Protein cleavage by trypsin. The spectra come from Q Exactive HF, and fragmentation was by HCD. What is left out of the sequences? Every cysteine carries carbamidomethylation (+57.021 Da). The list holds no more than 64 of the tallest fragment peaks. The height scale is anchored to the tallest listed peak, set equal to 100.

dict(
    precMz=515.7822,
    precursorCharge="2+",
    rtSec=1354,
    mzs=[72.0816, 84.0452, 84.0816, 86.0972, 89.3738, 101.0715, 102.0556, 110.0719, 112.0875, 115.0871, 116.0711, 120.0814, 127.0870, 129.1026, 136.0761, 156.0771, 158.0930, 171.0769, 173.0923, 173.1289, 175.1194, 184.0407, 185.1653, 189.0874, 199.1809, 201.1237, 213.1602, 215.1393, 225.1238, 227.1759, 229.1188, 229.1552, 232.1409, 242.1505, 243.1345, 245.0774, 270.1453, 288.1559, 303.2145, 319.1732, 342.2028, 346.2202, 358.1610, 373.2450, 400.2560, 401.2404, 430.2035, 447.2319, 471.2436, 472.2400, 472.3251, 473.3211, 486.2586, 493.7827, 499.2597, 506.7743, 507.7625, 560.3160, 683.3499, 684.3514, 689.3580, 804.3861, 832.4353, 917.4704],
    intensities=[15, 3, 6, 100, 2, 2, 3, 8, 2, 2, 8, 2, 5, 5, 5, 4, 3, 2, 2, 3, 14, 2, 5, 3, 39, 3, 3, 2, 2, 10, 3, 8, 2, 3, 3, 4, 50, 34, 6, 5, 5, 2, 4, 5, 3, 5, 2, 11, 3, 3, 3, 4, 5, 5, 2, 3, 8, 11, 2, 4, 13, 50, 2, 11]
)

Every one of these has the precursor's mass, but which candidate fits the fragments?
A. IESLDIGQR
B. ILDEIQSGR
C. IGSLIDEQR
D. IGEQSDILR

B fits best.

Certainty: secure
Peak annotations:
immonium E-H2O	84.0452
immonium L/I	86.0972
immonium Q	101.0715
immonium E	102.0556
immonium R-NH3	112.0875
y1-NH3	158.0930
y1	175.1194
a2	199.1809
LD-CO internal	201.1237
EI-CO internal	215.1393
EI-H2O internal	225.1238
b2	227.1759
LD internal	229.1188
y2	232.1409
IQ internal	242.1505
EI internal	243.1345
DE internal	245.0774
y3	319.1732
b3	342.2028
LDE internal	358.1610
y4-NH3	430.2035
y4	447.2319
b4	471.2436
precursor-H2O²⁺	506.7743
y5	560.3160
y6	689.3580
y7	804.3861
y8	917.4704